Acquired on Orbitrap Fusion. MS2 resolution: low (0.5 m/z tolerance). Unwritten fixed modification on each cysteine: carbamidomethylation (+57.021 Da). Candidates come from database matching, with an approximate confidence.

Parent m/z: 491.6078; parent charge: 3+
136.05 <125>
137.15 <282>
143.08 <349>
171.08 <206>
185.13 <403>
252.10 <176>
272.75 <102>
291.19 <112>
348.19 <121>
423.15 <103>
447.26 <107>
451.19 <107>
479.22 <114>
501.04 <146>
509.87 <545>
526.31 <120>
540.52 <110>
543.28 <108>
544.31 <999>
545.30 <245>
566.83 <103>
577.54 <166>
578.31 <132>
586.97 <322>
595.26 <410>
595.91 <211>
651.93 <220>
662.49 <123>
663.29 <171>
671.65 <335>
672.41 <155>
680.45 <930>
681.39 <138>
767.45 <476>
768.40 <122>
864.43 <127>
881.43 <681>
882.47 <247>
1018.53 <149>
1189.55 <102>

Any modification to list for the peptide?
Yes, as follows: a heavy SILAC label on K9 and a heavy SILAC label on R13.

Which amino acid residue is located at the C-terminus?
Arginine, written R.

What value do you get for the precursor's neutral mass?
1471.802 Da, i.e. (m/z − 1.00728) × 3.

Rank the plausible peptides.
IGIGNHNSK[+8.0142]PVYR[+10.0083] - almost certain

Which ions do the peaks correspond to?
185.13 y1 +R[+10.0083]; 348.19 y2 +Y; 447.26 y3 +V; 544.31 y4 +P; 272.75 y4++; 680.45 y5 +K[+8.0142]; 767.45 y6 +S; 881.43 y7 +N; 1018.53 y8 +H; 509.87 y8++; 566.83 y9++ +N; 1189.55 y10 +G; 595.26 y10++; 651.93 y11++ +I; 171.08 b2 +IG; 526.31 y4-H2O; 662.49 y5-H2O; 663.29 y5-NH3; 864.43 y7-NH3; 143.08 a2; 136.05 imm. Y; 545.30 y4 M+1; 681.39 y5 M+1; 768.40 y6 M+1; 882.47 y7 M+1

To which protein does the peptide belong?
RNA polymerase-associated protein RTF1 homolog (RTF1, Q92541), residues 389 to 401.

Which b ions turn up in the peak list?
b2.

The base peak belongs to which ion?
The ion y4 gives the peak at m/z 544.31; it corresponds to the last 4 residues (PVYR), charge 1+.

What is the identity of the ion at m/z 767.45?
Identity of m/z 767.45: y6 - the last 6 residues (SKPVYR), charge 1+.